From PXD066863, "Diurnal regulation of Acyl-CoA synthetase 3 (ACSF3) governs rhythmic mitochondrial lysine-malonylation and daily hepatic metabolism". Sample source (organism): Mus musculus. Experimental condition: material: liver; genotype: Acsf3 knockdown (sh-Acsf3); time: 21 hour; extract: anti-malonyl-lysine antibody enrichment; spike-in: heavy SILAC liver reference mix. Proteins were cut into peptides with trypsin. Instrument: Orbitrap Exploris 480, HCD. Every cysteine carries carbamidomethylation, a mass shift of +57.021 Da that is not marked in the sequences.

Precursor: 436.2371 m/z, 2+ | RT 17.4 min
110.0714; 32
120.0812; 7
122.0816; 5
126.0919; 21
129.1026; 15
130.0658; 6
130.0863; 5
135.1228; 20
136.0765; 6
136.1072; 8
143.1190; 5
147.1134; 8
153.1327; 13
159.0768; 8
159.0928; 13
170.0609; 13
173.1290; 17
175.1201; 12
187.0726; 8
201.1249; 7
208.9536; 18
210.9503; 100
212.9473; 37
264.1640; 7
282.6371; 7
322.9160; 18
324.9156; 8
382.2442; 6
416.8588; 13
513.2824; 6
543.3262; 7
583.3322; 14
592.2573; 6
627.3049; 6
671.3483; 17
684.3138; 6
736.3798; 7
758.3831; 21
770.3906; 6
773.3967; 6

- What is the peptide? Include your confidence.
  LSSAMSAAK(+6.02)
Probability: 99%

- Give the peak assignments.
  135.1228 (y1-H2O) | 136.1072 (y1-NH3) | 153.1327 (y1) | 173.1290 (a2) | 201.1249 (b2) | 382.2442 (y4) | 513.2824 (y5) | 671.3483 (y7) | 758.3831 (y8)

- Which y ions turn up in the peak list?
  y1, y4, y5, y7 and y8.

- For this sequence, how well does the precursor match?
  +2.3 ppm, based on a calculated m/z of 436.2361.